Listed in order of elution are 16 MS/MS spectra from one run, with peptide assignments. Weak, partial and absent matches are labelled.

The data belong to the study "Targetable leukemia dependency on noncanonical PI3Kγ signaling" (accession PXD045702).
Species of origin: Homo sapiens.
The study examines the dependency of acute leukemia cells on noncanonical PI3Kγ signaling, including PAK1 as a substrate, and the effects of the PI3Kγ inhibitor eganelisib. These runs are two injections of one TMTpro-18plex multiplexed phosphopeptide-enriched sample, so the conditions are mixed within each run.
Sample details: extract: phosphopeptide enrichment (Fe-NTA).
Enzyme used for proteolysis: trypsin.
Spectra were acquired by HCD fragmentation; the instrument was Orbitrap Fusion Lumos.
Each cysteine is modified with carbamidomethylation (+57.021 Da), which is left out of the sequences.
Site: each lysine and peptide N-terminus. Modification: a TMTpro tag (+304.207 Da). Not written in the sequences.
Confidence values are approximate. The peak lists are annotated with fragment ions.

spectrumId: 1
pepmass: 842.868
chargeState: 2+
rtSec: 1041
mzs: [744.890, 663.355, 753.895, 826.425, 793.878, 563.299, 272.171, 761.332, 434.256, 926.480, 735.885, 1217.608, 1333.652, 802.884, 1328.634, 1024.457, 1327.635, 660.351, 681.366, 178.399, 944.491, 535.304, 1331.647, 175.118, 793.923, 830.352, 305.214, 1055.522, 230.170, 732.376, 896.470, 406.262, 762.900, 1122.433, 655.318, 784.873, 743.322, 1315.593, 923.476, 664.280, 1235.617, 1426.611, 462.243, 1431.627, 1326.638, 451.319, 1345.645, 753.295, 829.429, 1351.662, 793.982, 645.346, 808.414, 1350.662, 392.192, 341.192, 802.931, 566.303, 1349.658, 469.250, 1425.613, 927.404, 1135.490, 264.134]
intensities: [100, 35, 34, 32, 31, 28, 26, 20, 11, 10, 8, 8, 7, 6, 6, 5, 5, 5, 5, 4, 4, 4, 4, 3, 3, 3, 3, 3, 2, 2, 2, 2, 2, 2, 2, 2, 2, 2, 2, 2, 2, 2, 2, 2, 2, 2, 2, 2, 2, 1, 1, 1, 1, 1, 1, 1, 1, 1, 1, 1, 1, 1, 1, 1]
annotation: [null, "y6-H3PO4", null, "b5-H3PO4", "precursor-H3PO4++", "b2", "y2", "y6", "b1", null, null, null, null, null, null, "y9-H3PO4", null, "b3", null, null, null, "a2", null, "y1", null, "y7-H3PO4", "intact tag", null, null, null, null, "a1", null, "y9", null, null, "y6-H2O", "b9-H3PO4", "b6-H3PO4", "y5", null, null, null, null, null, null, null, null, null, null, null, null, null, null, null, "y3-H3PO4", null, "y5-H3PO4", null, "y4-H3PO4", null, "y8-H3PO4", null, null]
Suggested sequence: EEPPS[Phospho]PPQS[Phospho]PR
Confidence: 0.99
Lower-ranked matches: none
Mods: phosphorylation on S5 and phosphorylation on S9; Explained intensity: 47%

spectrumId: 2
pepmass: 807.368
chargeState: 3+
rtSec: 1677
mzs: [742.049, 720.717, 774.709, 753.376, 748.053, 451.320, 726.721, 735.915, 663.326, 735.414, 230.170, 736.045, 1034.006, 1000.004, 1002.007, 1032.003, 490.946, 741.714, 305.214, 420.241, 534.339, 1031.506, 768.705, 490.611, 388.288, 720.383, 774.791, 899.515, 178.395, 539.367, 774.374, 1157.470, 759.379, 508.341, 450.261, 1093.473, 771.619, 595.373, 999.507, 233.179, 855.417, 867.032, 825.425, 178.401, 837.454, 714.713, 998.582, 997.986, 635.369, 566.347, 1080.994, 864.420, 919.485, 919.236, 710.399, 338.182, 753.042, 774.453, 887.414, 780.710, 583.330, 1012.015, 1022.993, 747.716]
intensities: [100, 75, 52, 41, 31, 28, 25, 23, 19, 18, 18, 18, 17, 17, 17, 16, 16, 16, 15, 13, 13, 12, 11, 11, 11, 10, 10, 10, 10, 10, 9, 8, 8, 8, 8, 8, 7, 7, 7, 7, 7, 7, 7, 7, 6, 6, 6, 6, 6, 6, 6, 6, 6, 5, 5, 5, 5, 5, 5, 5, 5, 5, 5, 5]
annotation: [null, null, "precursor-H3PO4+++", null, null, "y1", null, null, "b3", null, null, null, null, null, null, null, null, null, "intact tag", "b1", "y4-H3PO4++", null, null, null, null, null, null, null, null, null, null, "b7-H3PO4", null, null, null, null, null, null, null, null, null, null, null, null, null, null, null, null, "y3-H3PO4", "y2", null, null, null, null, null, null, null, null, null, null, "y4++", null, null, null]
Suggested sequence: DQDM[Oxidation]YS[Phospho]DKS[Phospho]DK
Confidence: 0.95
Lower-ranked matches: none
Mods: oxidation on M4, phosphorylation on S6 and phosphorylation on S9; Explained intensity: 18%

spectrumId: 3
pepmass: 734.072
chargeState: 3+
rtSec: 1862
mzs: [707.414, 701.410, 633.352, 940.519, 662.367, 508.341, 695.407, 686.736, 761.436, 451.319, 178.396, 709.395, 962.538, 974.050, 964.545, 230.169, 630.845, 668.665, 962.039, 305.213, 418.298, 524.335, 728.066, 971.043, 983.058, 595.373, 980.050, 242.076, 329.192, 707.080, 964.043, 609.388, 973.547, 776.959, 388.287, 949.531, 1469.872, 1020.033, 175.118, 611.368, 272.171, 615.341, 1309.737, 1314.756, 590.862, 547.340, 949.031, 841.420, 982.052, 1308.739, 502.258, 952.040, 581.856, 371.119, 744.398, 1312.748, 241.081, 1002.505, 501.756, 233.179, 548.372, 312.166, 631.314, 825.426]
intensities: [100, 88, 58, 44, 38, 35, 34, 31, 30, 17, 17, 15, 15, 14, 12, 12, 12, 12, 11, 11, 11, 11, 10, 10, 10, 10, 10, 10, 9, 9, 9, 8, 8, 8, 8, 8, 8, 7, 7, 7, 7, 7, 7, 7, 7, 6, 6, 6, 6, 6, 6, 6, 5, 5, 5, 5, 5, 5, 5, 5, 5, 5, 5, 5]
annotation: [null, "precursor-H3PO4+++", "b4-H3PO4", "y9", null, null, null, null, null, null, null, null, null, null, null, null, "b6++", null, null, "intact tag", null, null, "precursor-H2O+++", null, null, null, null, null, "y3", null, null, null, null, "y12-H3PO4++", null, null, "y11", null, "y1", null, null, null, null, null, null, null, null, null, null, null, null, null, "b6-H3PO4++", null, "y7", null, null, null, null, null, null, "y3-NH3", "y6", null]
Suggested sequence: SGTT[Phospho]PKPVINSTPGR
Confidence: 0.80
Lower-ranked matches: S[Phospho]GTTPKPVINSTPGR, probability 0.15
The peaks do not settle the modification site.

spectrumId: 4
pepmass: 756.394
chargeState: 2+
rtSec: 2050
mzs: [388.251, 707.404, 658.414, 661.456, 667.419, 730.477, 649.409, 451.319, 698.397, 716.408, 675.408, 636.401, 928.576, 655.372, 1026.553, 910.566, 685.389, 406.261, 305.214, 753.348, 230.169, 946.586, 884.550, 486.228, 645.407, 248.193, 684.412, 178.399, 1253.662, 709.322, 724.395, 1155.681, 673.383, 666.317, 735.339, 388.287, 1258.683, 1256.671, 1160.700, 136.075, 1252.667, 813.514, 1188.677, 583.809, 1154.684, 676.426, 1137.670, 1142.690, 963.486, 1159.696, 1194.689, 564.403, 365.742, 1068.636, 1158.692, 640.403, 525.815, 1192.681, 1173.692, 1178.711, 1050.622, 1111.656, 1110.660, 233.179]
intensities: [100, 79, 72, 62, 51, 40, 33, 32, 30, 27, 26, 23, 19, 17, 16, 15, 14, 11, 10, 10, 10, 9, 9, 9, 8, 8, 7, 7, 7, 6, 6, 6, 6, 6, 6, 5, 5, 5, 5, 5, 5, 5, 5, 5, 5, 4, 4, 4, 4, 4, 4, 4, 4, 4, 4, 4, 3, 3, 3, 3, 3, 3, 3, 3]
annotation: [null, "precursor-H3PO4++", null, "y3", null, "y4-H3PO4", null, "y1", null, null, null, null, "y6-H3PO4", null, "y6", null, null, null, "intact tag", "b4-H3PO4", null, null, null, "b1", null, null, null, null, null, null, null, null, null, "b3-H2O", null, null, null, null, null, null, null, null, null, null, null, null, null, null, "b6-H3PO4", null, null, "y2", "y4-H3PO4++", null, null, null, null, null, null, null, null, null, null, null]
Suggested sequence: T[Phospho]PTS[Phospho]PLK
Confidence: 0.98
Lower-ranked matches: none
Mods: phosphorylation on T1 and phosphorylation on S4; Explained intensity: 32%

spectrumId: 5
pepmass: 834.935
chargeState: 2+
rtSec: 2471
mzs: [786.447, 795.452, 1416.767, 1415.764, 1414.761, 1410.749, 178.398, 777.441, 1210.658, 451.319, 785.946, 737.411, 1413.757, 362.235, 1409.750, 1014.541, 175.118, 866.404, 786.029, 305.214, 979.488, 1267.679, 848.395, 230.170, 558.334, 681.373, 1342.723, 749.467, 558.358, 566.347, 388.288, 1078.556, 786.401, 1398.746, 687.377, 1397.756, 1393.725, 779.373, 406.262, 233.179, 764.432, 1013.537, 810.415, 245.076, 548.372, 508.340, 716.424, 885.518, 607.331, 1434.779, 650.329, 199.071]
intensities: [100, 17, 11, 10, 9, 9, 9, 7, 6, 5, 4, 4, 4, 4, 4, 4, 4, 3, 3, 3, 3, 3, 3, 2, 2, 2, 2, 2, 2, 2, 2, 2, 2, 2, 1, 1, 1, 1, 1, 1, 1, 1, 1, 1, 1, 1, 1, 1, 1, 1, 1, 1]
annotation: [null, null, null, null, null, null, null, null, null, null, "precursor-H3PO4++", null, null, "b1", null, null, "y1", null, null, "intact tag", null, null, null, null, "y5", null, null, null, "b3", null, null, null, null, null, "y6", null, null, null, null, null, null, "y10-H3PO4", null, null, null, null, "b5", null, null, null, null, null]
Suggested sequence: GPVGTVS[Phospho]EAQLAR
Confidence: 0.85
Lower-ranked matches: none
Mods: phosphorylation on S7; Explained intensity: 8%

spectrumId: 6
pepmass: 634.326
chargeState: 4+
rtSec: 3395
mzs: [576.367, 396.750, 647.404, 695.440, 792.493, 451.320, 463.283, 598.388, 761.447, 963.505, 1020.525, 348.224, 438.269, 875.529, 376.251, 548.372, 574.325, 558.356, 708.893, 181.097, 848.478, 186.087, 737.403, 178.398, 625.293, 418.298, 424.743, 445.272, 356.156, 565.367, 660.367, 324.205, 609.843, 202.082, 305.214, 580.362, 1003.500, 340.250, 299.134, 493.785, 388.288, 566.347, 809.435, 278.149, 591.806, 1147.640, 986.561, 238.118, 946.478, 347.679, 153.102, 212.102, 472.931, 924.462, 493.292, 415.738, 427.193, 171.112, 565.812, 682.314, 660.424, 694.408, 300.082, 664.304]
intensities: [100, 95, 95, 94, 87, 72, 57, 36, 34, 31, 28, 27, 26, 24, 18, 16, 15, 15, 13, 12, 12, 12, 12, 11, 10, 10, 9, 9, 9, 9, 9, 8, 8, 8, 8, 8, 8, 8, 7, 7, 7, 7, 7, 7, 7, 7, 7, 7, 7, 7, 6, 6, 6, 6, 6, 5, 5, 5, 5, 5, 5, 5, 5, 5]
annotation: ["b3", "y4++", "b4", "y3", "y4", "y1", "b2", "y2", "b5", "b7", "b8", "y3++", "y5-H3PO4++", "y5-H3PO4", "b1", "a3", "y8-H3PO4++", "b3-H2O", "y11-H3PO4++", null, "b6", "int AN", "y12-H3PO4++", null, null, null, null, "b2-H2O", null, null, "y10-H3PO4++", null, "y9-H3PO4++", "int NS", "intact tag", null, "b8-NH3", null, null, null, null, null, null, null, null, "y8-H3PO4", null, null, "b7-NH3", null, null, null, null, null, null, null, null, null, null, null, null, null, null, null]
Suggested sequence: ASIANSDGPTAGSQT[Phospho]PPFK
Confidence: 0.95
Lower-ranked matches: none
Mods: phosphorylation on T15; Explained intensity: 80%

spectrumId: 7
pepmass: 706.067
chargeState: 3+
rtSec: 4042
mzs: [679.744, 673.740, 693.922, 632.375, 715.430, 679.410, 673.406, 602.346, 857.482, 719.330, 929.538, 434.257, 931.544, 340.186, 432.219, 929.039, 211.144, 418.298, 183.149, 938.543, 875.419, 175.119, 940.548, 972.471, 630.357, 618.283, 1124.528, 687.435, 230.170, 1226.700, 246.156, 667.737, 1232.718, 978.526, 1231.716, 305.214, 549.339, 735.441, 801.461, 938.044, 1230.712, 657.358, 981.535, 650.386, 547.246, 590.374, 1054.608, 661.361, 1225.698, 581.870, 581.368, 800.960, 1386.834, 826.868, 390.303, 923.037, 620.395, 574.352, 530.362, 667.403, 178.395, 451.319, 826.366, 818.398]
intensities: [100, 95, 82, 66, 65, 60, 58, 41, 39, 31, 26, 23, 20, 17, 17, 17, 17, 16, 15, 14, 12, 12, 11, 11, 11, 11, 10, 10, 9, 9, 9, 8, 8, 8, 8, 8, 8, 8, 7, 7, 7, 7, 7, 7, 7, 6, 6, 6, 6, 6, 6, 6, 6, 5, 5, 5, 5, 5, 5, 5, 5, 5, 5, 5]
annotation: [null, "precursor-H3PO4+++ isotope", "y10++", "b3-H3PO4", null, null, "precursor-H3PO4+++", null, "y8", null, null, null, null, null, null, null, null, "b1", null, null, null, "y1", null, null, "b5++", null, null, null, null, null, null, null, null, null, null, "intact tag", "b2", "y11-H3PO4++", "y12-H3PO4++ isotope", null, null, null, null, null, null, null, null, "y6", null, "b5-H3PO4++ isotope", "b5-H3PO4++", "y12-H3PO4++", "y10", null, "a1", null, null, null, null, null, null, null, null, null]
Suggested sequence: LMT[Phospho]PKPVSIATNR
Confidence: 0.99
Lower-ranked matches: none
Mods: phosphorylation on T3; Explained intensity: 39%

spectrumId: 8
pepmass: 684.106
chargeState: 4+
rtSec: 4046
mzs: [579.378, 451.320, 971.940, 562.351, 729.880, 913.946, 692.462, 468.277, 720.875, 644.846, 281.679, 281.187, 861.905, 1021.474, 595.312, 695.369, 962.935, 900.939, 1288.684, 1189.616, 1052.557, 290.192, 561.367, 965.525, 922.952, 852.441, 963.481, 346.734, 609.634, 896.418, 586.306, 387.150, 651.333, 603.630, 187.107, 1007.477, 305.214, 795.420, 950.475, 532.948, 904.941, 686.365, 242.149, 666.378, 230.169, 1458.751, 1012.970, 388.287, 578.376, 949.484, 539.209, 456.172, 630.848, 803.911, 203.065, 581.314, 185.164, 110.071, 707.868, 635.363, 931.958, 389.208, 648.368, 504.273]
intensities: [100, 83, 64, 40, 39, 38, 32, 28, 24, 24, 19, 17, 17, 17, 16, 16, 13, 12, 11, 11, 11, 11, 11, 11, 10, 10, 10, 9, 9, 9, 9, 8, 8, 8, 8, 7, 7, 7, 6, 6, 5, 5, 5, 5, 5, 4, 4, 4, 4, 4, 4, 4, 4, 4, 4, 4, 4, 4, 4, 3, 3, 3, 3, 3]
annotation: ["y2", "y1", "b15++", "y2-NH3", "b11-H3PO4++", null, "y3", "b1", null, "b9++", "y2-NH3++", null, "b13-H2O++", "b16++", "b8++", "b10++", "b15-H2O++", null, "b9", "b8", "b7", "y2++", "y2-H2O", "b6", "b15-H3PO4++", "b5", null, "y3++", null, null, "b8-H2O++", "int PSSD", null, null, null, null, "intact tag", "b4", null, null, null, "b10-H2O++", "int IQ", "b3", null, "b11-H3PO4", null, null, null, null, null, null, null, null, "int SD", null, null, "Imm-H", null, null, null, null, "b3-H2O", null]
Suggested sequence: YPTEGISHVTS[Phospho]PSSDVIQK
Confidence: 0.90
Lower-ranked matches: YPTEGISHVT[Phospho]SPSSDVIQK, probability 0.05
The peaks do not settle the modification site.
Mods: phosphorylation on S11; Explained intensity: 74%

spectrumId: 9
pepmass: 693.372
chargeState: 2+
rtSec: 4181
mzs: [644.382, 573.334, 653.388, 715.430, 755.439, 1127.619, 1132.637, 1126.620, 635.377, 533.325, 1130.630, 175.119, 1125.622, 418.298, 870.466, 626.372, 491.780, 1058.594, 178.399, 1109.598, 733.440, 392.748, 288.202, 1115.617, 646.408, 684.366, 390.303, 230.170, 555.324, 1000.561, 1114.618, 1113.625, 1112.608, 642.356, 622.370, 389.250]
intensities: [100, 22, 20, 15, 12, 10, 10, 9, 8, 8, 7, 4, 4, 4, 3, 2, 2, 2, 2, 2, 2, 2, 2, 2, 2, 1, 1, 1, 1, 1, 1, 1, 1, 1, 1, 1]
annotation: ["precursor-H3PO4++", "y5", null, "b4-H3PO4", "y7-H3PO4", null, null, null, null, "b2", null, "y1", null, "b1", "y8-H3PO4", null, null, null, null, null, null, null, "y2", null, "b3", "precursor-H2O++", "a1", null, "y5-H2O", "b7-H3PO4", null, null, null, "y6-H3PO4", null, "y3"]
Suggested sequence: IDIS[Phospho]PSTLR
Confidence: 0.95
Lower-ranked matches: none
Mods: phosphorylation on S4; Explained intensity: 67%

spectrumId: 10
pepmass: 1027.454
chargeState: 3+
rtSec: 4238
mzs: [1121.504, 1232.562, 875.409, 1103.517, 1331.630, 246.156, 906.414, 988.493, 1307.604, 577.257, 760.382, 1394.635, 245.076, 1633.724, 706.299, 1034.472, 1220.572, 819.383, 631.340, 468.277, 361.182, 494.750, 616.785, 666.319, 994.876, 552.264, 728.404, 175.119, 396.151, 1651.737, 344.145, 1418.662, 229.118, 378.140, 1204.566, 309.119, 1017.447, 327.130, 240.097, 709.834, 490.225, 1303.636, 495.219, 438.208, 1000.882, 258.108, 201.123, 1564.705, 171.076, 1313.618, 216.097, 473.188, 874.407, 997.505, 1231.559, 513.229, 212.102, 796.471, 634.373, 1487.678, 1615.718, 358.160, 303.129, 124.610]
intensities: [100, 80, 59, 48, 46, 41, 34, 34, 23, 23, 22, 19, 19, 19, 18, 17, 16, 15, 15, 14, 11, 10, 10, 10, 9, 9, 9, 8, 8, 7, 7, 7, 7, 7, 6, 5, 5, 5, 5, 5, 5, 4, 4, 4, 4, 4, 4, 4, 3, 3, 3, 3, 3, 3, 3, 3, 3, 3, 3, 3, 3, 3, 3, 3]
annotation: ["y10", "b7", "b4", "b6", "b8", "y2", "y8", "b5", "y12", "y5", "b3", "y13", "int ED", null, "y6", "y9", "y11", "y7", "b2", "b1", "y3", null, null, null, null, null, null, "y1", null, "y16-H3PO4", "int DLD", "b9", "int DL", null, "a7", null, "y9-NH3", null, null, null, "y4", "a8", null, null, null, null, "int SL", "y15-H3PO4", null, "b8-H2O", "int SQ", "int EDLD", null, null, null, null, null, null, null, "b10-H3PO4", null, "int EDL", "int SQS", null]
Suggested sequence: YYEDLDEVSS[Phospho]TSSVSQSLESEDAR
Confidence: 0.70
Lower-ranked matches: YYEDLDEVSST[Phospho]SSVSQSLESEDAR, probability 0.25; YYEDLDEVSSTS[Phospho]SVSQSLESEDAR, probability 0.05
The peaks do not settle the modification site.

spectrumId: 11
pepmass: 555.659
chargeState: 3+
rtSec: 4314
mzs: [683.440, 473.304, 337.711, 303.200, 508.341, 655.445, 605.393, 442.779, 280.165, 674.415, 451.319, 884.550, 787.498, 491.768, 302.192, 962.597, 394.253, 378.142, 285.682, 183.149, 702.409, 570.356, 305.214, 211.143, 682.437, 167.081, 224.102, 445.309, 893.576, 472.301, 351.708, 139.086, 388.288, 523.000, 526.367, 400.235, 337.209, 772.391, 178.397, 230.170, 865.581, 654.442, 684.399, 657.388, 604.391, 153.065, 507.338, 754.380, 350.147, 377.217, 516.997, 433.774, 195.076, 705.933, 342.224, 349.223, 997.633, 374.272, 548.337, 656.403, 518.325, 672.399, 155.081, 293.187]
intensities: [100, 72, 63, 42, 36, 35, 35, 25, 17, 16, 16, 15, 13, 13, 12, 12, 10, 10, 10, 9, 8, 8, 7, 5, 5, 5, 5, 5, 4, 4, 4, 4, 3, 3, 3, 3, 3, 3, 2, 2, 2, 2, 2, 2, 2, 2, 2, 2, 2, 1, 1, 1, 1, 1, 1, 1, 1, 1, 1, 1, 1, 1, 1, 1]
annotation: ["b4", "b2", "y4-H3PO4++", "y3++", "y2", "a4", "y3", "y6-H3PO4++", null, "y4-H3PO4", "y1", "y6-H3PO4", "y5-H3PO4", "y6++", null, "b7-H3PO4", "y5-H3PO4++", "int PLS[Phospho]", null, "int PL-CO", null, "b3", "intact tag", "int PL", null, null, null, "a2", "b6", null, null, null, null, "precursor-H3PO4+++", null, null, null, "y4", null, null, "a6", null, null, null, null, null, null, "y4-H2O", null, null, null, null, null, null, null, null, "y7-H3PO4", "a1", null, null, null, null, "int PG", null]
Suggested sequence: PAPLPLS[Phospho]PGK
Confidence: 0.90
Lower-ranked matches: none
Mods: phosphorylation on S7; Explained intensity: 83%

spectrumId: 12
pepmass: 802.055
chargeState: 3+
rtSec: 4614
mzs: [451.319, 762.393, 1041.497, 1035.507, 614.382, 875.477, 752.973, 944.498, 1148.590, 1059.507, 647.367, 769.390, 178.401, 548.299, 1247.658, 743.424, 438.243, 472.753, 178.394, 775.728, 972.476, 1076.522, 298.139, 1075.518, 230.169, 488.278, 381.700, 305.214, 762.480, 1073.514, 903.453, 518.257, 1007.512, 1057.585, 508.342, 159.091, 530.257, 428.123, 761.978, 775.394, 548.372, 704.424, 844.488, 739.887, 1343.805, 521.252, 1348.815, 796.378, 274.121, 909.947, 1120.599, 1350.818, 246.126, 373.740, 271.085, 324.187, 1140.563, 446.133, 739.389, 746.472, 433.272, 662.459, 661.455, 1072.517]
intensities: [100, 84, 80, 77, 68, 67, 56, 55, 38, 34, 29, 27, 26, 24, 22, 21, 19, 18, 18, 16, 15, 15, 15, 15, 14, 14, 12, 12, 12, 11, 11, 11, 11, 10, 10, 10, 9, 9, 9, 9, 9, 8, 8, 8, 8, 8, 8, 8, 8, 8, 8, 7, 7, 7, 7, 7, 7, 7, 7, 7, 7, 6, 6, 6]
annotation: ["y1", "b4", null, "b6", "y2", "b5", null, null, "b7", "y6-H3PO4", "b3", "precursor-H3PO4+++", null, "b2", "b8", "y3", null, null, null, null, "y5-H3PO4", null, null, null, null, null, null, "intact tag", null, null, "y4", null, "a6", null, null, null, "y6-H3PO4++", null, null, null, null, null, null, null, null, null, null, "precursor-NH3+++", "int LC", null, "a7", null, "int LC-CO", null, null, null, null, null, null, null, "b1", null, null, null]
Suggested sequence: QDVDLCLVSS[Phospho]CEYK
Confidence: 0.90
Lower-ranked matches: QDVDLCLVS[Phospho]SCEYK, probability 0.05
The peaks do not settle the modification site.
Mods: phosphorylation on S10; Explained intensity: 53%

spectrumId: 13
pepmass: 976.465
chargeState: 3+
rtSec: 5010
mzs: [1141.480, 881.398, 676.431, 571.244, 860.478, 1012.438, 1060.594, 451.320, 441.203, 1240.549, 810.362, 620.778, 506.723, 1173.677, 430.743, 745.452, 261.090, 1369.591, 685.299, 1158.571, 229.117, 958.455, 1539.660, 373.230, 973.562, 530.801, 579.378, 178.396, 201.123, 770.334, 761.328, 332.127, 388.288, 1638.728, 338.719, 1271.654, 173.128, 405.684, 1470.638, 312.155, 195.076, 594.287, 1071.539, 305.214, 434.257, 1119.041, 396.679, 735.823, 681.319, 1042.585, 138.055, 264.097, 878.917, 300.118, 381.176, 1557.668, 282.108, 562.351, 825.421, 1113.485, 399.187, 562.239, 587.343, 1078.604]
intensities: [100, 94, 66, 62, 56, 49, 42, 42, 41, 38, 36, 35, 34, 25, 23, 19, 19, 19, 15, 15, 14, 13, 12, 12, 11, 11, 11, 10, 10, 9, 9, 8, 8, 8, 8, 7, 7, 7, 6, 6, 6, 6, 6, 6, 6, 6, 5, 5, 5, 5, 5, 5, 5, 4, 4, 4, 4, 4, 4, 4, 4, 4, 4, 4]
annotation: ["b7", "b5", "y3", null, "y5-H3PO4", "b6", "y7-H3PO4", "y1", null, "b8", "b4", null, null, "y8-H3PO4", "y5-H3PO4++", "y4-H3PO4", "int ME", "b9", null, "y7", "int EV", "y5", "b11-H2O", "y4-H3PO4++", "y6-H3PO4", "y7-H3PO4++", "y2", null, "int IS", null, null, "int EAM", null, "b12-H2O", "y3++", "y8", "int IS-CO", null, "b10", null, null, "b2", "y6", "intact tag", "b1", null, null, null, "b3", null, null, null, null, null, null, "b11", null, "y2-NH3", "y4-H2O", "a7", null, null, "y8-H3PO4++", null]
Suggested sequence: ECSEAMEVETSVISIDS[Phospho]PQK
Confidence: 0.99
Lower-ranked matches: none
Mods: phosphorylation on S17; Explained intensity: 73%

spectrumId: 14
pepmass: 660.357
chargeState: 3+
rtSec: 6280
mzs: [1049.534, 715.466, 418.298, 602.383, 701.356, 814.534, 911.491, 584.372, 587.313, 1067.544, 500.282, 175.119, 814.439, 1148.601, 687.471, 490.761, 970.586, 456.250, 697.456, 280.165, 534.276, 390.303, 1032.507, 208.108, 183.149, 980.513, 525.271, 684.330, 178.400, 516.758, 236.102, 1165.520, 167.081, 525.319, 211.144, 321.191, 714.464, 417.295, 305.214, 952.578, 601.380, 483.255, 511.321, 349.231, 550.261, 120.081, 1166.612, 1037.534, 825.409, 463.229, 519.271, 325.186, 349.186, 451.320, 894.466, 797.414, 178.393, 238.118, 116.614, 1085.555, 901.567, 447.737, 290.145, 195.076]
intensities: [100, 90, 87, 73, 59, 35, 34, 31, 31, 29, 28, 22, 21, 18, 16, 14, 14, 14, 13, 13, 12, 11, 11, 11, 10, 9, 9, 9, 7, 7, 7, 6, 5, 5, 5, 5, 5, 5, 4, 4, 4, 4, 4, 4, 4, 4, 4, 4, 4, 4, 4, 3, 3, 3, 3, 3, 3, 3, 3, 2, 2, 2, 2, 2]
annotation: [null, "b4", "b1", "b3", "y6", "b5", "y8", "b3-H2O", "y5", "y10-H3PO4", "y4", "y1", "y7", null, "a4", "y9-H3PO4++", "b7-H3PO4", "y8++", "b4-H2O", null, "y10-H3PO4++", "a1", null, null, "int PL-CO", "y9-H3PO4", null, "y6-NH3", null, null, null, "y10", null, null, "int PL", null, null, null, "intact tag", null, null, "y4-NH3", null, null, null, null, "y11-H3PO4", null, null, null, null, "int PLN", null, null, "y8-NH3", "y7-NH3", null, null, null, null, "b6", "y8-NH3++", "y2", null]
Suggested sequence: IPSIVSS[Phospho]PLNSPLDR
Confidence: 0.99
Lower-ranked matches: none
Mods: phosphorylation on S7; Explained intensity: 72%

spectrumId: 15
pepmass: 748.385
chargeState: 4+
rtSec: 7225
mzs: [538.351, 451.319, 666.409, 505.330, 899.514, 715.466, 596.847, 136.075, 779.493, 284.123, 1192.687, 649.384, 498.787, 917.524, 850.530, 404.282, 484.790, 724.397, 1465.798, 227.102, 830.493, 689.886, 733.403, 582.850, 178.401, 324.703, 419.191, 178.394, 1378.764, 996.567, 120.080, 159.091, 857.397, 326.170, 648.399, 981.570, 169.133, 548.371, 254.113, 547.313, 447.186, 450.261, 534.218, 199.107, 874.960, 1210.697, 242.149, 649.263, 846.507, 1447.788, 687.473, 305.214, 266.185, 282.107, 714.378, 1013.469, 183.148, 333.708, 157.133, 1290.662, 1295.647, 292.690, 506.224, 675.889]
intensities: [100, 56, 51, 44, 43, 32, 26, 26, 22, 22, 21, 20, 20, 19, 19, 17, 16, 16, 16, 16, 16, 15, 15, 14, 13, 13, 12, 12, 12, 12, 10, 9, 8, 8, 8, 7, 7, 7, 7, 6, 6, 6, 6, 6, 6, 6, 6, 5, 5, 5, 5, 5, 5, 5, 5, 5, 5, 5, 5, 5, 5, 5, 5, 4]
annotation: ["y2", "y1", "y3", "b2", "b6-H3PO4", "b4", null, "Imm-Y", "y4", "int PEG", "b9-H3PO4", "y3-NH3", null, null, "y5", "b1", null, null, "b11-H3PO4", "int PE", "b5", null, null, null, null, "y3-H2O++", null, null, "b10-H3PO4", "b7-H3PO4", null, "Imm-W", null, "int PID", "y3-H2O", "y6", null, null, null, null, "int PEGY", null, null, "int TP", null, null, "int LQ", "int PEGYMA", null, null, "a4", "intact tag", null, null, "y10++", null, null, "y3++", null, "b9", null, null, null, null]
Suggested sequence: VTPIDS[Phospho]PPVWSPEGYMALQSK
Confidence: 0.99
Lower-ranked matches: none
Mods: phosphorylation on S6; Explained intensity: 68%

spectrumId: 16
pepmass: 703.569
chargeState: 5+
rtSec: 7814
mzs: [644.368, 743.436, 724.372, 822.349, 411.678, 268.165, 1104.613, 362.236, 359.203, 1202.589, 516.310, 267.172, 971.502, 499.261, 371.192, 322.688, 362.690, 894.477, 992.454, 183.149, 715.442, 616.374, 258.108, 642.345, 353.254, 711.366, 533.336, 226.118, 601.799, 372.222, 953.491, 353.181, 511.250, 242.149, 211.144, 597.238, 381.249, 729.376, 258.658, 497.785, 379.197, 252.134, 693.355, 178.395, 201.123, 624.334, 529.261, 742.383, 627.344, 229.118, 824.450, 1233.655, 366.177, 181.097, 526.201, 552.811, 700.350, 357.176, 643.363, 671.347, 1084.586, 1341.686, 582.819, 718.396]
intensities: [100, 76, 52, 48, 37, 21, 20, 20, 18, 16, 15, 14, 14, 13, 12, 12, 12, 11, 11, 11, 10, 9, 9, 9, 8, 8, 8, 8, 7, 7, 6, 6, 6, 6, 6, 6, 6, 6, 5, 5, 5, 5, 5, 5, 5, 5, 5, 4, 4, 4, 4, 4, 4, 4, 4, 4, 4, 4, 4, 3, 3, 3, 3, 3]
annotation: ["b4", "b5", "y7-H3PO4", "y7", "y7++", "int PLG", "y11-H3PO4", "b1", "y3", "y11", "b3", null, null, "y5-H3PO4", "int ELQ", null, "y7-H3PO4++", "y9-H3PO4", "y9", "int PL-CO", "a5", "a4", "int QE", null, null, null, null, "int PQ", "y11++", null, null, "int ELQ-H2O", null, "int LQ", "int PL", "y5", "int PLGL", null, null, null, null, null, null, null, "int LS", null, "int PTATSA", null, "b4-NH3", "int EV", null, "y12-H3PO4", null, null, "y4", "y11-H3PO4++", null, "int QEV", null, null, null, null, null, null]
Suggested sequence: GPGQVPTATSALSLELQEVEPLGLPQAS[Phospho]PSR
Confidence: 0.90
Lower-ranked matches: none
Mods: phosphorylation on S28; Explained intensity: 78%